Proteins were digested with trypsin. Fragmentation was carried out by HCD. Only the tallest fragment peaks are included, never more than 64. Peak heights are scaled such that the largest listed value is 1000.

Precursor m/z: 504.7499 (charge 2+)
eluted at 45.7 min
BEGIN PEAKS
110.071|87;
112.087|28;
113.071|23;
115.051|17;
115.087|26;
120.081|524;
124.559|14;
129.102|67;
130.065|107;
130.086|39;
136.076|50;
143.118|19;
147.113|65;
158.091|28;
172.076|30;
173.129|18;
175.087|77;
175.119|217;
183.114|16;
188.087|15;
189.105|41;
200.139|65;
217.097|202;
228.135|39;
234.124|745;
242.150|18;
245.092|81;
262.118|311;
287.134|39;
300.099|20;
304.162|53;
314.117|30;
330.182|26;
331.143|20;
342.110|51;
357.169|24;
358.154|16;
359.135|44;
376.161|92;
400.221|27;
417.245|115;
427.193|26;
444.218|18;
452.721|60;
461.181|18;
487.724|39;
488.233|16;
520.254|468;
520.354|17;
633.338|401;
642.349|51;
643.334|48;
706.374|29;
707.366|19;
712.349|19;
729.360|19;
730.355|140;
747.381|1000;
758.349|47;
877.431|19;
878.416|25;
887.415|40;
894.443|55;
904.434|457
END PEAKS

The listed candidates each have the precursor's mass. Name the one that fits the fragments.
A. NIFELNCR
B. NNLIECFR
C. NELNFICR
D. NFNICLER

Final answer: D, NFNICLER. b and y ions matched in the spectrum: 3 for A, 2 for B, 2 for C and 9 for D.

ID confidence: confident
Peak labels:
112.087 immonium R-NH3
120.081 immonium F
158.091 y1-NH3+
175.119 y1+
200.139 internal NI-CO
228.135 internal NI
234.124 a2+
245.092 b2-NH3+
262.118 b2+
287.134 y2-NH3+
304.162 y2+
330.182 internal ICL
331.143 internal NIC
358.154 b3-H2O+
359.135 b3-NH3+
376.161 b3+
400.221 y3-NH3+
417.245 y3+
520.254 y4+
633.338 y5+
730.355 y6-NH3+
747.381 y6+
894.443 y7+